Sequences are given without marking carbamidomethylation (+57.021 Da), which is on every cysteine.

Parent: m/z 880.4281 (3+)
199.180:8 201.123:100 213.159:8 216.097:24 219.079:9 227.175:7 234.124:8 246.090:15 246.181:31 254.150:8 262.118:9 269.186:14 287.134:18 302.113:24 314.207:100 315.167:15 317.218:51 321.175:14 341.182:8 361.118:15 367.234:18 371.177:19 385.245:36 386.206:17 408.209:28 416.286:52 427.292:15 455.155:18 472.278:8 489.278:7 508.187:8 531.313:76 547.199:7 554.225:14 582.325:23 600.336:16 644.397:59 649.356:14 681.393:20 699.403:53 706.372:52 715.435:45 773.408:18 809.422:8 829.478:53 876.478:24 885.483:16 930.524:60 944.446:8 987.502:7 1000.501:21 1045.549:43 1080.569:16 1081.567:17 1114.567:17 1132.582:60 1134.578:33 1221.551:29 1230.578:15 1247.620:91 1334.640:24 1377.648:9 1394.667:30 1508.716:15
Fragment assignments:
  246.181 y(2)
  317.218 y(3)
  416.286 y(4)
  531.313 y(5)
  644.397 y(6)
  715.435 y(7)
  829.478 y(8)
  930.524 y(9)
  1045.549 y(10)
  1132.582 y(11)
  1247.620 y(12)
  1394.667 y(13)
  1508.716 y(14)
  201.123 b(2)
  314.207 b(3)
  385.245 b(4)
  472.278 b(5)
  600.336 b(6)
  699.403 b(7)
  885.483 b(8)
  1000.501 b(9)
  1114.567 y(11)-18
  1230.578 y(12)-17
  1377.648 y(13)-17
  367.234 b(4)-18
  582.325 b(6)-18
  681.393 b(7)-18
  199.180 int(LI-28)
  216.097 int(SQ)
  227.175 int(LI)
  234.124 int(NF-28)
  246.090 int(MN)
  262.118 int(NF)
  287.134 int(ASQ)
  302.113 int(WD)
  315.167 int(SQV)
  361.118 int(DMN)
  386.206 int(ASQV)
  508.187 int(DMNF)
  547.199 int(WDMN)
Putative peptide: SLIASQVWDMNFDSDTNAIDVAVK, 99%
PTMs: none; Elemental formula: C115H179N29O40S; Monoisotopic mass: 2638.2585 Da; Error: +1.5 ppm; From protein: Transcriptional regulatory protein CusR (cusR, P0AD00); Species: Escherichia coli; Order not shown by the fragments: S1-L2, V23-K24

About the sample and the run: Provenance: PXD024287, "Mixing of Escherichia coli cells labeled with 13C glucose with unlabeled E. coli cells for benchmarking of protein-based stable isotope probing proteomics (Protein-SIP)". The specimen is from Escherichia coli. Benchmark for protein-based stable isotope probing (Protein-SIP) algorithms. Escherichia coli was grown to near-complete labeling on M9 glucose in which 1% or 10% of the glucose was single-carbon (13C2) or fully labeled (13C1-6) 13C glucose, in triplicate cultures. Labeled cells were then mixed with unlabeled cells at fixed ratios (50% to 99% unlabeled) to test quantification of partial labeling. Conditions of this sample: strain: K-12; material: cell pellet; medium: M9 minimal medium with glucose. The protein sample was treated with trypsin for digestion. Fragmentation: HCD; instrument: Q Exactive Plus.